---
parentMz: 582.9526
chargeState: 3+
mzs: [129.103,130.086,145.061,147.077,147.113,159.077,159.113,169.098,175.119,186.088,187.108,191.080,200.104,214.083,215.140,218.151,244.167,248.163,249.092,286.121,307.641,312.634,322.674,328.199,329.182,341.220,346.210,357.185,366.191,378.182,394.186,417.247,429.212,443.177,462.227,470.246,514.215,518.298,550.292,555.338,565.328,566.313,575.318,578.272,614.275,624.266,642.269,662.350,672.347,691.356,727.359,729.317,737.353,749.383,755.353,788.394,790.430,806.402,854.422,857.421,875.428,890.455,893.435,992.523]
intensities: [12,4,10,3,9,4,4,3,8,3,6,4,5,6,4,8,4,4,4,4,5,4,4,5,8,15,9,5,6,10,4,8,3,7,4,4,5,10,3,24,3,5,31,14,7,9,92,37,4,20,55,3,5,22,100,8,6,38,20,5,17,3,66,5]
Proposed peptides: {"TM[Oxidation]GHAGAIVSGSSGTAQAK": 0.99}
Chemical formula: C70H119N23O27S
Calculated monoisotopic mass: 1745.8366 Da
Error: -0.4 ppm
Bonds covered: 16 of 18
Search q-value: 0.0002
Protein: Succinate--CoA ligase [ADP-forming] subunit alpha (sucD, A0ABY3Z0H9)
Precursor neutral mass: 1745.836 Da
Peak annotations:
| m/z | ion |
|---|---|
| 129.103 | y1-H2O |
| 130.086 | y1-NH3 |
| 145.061 | int. SG |
| 147.113 | y1 |
| 159.077 | int. GT |
| 159.113 | int. VS-CO |
| 169.098 | int. VS-H2O |
| 187.108 | int. VS |
| 200.104 | int. AQ |
| 218.151 | y2 |
| 249.092 | b2 |
| 286.121 | b6++ |
| 312.634 | b7-H2O++ |
| 322.674 | y7-H2O++ |
| 328.199 | y3-H2O |
| 329.182 | y3-NH3 |
| 341.220 | int. GAIV |
| 346.210 | y3 |
| 366.191 | y8-H2O++ |
| 378.182 | b8++ |
| 417.247 | y4 |
| 443.177 | b4 |
| 462.227 | b10-H2O++ |
| 514.215 | b5 |
| 518.298 | y5 |
| 575.318 | y6 |
| 578.272 | b7-CH4SO |
| 614.275 | a7 |
| 642.269 | b7 |
| 662.350 | y7 |
| 691.356 | b8-CH4SO |
| 727.359 | a8 |
| 749.383 | y8 |
| 755.353 | b8 |
| 788.394 | y9-H2O |
| 806.402 | y9 |
| 854.422 | b9 |
| 875.428 | y10-H2O |
| 893.435 | y10 |

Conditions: Taxonomy: Streptomyces rimosus subsp. rimosus. Sample details: material: cells. Peptides were produced with trypsin as the protease. Run on Q Exactive HF. The peak lists were processed by MaxQuant, which moves fragments of known charge to their 1+ m/z.